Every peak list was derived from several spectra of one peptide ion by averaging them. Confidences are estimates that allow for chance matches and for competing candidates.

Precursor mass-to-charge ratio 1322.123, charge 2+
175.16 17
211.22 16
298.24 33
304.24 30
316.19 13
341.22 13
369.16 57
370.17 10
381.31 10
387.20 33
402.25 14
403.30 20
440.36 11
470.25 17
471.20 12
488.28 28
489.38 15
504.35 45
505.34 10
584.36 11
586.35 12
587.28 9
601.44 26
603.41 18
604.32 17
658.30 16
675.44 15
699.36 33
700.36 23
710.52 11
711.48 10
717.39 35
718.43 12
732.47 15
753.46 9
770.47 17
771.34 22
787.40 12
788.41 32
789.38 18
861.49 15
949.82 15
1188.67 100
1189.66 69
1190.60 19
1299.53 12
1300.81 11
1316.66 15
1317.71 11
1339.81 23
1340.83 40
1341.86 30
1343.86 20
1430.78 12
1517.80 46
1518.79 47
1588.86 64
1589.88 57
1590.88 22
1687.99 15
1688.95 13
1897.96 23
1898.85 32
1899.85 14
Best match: ADSATNDAPLVASNQPTEEEVTVER - almost certain
Modifications: none; Molecular formula: C108H175N31O46; Share of listed intensity explained: 49%; Backbone bonds with an ion: 15 of 24; Order not shown by the fragments: A1-D7, P9-L10, P16-E18
Peak assignments: {"1188.67": "y10", "1189.66": "y10 iso1", "1588.86": "y14", "1589.88": "y14 iso1", "1518.79": "y13 iso1", "1517.80": "y13", "504.35": "y4", "1898.85": "y17 iso1", "304.24": "y2", "1897.96": "y17", "403.30": "y3", "603.41": "y5", "175.16": "y1", "658.30": "b7-NH3", "675.44": "b7", "861.49": "y7", "1687.99": "y15", "732.47": "y6", "1316.66": "y11", "949.82": "y17²⁺", "1688.95": "y15 iso1", "1430.78": "y12", "586.35": "y5-NH3", "1317.71": "y11 iso1", "505.34": "y4 iso1"}

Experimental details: The sample was taken from Zea mays. Precursors were fragmented using HCD. Expect fragment mass errors of up to 0.5 m/z.